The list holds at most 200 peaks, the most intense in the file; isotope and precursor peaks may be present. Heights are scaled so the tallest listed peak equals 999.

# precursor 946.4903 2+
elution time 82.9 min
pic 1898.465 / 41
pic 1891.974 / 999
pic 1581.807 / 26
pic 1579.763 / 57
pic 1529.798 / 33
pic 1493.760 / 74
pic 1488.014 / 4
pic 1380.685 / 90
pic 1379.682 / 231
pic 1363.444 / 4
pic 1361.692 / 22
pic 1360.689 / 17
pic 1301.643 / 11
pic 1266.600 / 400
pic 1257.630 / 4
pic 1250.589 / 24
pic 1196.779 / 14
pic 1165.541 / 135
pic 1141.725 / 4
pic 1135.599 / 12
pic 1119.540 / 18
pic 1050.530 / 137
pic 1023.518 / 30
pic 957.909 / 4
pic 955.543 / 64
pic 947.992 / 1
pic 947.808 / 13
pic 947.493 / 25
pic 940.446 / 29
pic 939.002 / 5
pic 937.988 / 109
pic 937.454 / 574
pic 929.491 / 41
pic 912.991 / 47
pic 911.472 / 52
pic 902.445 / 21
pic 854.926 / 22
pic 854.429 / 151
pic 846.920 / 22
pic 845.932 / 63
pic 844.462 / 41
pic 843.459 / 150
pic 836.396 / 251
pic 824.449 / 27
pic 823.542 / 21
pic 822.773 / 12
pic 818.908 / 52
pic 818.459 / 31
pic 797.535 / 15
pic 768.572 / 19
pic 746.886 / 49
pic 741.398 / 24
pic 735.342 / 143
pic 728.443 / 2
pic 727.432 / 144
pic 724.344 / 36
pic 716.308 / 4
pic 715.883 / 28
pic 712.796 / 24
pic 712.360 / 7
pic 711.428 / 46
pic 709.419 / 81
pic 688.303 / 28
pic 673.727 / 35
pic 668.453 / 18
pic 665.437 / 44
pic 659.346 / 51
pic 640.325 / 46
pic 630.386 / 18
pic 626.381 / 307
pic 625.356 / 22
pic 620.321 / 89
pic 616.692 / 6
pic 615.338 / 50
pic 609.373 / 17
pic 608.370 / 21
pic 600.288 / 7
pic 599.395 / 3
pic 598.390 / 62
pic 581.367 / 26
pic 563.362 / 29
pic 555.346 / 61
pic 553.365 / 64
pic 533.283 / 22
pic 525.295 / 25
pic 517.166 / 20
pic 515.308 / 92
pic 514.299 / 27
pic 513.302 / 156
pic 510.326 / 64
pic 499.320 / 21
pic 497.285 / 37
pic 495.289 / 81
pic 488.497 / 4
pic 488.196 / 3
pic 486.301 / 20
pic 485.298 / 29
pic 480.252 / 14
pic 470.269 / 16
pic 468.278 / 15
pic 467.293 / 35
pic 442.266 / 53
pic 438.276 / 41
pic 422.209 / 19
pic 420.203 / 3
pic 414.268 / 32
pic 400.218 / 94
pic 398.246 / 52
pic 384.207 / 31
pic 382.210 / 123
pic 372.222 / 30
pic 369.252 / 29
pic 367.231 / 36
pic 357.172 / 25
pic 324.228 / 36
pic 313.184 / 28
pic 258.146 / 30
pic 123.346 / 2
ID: ALAGSLLTDITTDSLGTDK
Certainty: almost certain, 99%
Runners-up: none in contention
Modified residues: none
Chemical formula: C80H138N20O32
Calculated mass: 1890.9786 Da
Bond coverage: 15 of 18
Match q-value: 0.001
Measured neutral mass: 1890.966 Da
Termini: one end was not made by the enzyme
Order not shown by the fragments: A1-L2, T17-K19
Matched peaks: 420.20 (y_4), 533.28 (y_5), 620.32 (y_6), 735.34 (y_7), 836.40 (y_8), 937.45 (y_9), 1050.53 (y_10), 1165.54 (y_11), 1266.60 (y_12), 1379.68 (y_13), 746.89 (y_14(2+)), 818.91 (y_16(2+)), 854.43 (y_17(2+)), 313.18 (b_4), 400.22 (b_5), 513.30 (b_6), 626.38 (b_7), 727.43 (b_8), 955.54 (b_10), 1529.80 (b_16), 1361.69 (y_13-H2O), 845.93 (y_17-NH3(2+)), 902.45 (y_18-NH3(2+)), 382.21 (b_5-H2O), 495.29 (b_6-H2O), 608.37 (b_7-H2O), 709.42 (b_8-H2O), 824.45 (b_9-H2O), 372.22 (a_5), 598.39 (a_7), 937.99 (precursor-NH3(2+)), 1891.97 (precursor), 599.40 (a_7 isotope), 609.37 (b_7-H2O isotope), 854.93 (y_17(2+) isotope), 1380.69 (y_13 isotope)

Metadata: Proteins were cut into peptides with trypsin. Data were collected on timsTOF Pro.